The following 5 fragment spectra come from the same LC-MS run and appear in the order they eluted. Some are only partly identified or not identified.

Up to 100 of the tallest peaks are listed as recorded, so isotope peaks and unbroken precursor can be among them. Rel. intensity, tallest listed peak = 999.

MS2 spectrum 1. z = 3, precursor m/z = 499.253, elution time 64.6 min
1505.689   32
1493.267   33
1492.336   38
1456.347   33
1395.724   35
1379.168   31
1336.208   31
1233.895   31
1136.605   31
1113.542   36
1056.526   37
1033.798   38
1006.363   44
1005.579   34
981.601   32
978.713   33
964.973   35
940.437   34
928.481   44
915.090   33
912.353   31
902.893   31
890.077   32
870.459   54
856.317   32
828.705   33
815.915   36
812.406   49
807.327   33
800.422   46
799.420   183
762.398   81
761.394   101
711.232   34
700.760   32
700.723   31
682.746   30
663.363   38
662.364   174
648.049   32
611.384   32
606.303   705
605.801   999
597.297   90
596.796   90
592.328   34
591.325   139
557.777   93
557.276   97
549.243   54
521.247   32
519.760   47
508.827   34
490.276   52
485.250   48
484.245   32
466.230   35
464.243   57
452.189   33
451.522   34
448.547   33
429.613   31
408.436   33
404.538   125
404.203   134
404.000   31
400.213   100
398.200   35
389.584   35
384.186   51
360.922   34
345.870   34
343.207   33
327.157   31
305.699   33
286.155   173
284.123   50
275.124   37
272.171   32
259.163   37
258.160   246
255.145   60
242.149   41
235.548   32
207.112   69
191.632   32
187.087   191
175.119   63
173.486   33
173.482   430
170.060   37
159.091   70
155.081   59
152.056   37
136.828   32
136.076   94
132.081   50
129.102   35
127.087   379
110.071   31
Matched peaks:
y1	175.119
y2	272.171
y3	343.207
y4	490.276
y5	591.325
y6	662.364
y7	799.420
y7++	400.213
y8	870.459
y9++	464.243
y10	1056.526
y11	1113.542
y11++	557.276
y12++	605.801
y12+++	404.203
y13+++	466.230
b2	286.155
y2-NH3	255.145
y10-H2O++	519.760
y12-H2O++	596.796
a2	258.160
int. PG-CO	127.087
int. PG	155.081
int. PGE	284.123
int. PGEGAH	549.243
imm H	110.071
imm W	159.091
a2 M+1	259.163
y12+++ M+1	404.538
y11++ M+1	557.777
y5 M+1	592.328
y12-H2O++ M+1	597.297
y12++ M+1	606.303
y6 M+1	663.363
y7 M+1	800.422
Candidates:
* VWPGEGAHATFAPR | secure
Mods: none | Backbone bonds with an ion: 13 of 13 | Source protein: Uncharacterized protein (CHLRE_01g032700v5, A8HQP1)

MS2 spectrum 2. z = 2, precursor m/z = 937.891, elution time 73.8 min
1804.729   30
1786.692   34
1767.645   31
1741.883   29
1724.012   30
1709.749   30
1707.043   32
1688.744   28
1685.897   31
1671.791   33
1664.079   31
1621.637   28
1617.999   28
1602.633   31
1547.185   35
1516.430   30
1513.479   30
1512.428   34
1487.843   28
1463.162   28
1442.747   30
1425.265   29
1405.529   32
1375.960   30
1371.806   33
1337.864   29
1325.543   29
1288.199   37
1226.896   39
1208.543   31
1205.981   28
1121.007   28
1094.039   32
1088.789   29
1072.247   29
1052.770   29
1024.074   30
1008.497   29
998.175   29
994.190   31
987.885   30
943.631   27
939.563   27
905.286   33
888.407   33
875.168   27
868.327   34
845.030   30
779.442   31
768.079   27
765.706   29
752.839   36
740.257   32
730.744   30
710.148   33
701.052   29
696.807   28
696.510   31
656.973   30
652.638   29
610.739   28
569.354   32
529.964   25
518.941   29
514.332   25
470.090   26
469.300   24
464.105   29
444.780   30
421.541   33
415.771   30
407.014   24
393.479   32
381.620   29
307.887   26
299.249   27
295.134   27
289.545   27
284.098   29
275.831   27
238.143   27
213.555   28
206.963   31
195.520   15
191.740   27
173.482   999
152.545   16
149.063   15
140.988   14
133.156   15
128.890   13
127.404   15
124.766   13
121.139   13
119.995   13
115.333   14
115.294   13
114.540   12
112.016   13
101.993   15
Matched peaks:
y7	868.327
y12	1325.543
y16-NH3	1786.692
Candidates:
* AMEFAGSAIEGMNM[+15.9949]DER | outside chance
* AMEFAGSAIEGM[+15.9949]NMDER | outside chance

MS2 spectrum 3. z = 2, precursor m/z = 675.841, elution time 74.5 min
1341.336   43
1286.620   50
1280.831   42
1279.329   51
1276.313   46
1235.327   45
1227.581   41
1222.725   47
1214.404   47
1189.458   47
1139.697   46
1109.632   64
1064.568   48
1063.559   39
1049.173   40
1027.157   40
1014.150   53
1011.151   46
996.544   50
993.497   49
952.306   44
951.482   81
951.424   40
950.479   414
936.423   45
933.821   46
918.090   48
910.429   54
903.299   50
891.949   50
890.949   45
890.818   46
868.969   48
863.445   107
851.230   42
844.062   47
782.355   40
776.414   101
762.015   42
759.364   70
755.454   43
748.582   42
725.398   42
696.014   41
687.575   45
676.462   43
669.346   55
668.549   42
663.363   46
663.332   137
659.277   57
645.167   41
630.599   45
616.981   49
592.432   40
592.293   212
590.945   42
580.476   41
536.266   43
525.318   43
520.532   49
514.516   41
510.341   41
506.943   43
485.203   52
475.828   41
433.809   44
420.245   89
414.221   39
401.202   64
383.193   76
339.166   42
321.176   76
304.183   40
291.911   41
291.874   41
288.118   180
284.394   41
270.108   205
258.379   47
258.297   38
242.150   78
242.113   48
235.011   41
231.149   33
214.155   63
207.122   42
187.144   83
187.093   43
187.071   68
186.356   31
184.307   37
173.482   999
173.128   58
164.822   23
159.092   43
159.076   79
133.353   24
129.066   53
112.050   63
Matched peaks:
y3	321.176
y4	420.245
y6	592.293
y7	663.332
y8	776.414
y9	863.445
y10	950.479
y11	1063.559
b2	187.071
b3	288.118
b4	401.202
b3-H2O	270.108
b4-H2O	383.193
a2	159.076
int. LAG	242.150
y10 M+1	951.482
y11 M+1	1064.568
Candidates:
* DATLSSLAGDVSSK | secure
Mods: none | Backbone bonds with an ion: 9 of 13 | Source protein: Uncharacterized protein (CHLRE_06g278256v5, A8J8V5)

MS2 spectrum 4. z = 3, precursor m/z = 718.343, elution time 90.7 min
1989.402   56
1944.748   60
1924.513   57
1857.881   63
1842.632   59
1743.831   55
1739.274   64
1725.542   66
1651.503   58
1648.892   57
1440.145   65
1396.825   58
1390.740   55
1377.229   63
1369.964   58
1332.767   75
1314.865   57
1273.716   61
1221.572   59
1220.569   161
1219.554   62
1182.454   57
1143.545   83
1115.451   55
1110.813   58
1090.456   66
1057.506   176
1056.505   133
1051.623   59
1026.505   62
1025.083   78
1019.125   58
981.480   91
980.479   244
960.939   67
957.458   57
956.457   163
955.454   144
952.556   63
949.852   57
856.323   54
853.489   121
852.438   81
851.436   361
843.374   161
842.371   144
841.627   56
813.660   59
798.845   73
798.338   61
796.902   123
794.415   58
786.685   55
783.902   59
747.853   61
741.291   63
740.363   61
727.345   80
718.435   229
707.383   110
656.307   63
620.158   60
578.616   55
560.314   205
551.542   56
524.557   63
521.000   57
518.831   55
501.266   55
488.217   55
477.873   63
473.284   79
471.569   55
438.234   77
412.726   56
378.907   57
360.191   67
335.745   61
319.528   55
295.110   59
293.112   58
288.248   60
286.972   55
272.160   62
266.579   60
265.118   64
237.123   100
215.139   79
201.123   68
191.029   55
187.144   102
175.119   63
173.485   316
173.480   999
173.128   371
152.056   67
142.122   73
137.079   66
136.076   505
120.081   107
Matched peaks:
y1	175.119
y4	473.284
y5	560.314
y6	707.383
y7	794.415
y8	851.436
y9	980.479
y10	1143.545
b2	201.123
a2	173.128
imm F	120.081
imm Y	136.076
imm Y M+1	137.079
y8 M+1	852.438
y9 M+1	981.480
Candidates:
* TVSSGISGASYYEGSFSNLAR | secure
Mods: none | Backbone bonds with an ion: 9 of 20 | Source protein: Photosystem II stability/assembly factor (CHLRE_06g273700v5, A0A2K3DNI1)
Likely also present: LTYTLDAMSGSFK/2 at m/z 717.35, with b2 215.139, y4 438.234, y6 656.307, y7 727.345, y8 842.371, y9 955.454, y10 1056.505

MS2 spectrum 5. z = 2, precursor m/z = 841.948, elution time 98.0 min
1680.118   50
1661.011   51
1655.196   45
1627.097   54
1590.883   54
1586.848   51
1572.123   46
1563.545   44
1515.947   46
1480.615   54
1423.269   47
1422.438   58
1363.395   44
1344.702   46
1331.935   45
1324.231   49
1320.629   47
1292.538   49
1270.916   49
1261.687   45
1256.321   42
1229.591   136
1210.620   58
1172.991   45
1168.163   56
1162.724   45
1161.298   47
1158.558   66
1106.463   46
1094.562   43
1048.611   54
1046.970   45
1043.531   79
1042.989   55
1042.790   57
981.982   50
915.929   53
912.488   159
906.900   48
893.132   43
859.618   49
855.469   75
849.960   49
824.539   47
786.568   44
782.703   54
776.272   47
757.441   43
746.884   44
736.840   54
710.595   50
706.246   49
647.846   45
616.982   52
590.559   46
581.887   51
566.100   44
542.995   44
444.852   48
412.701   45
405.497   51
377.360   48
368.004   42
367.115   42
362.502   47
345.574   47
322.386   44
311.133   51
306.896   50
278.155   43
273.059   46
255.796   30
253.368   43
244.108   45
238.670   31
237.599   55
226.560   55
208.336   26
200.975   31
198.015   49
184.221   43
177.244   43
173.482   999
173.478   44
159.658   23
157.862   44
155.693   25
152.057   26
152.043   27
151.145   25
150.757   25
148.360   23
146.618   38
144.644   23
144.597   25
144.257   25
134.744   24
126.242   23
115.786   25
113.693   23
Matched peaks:
y9	855.469
y10	912.488
y11	1043.531
y12	1158.558
y13	1229.591
Candidates:
* VGLALADMGPGGDVVVGR | probable
Mods: none | Backbone bonds with an ion: 5 of 17 | Source protein: Ketopantoate reductase N-terminal domain-containing protein (CHLRE_10g435850v5, A0A2K3DA63)

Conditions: Source species: Chlamydomonas reinhardtii. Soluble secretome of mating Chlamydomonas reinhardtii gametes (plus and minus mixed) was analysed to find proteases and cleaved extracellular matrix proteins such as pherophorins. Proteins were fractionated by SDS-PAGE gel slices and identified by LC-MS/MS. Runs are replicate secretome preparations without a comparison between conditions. Protease for the digest: trypsin. Acquired on Orbitrap Fusion with HCD.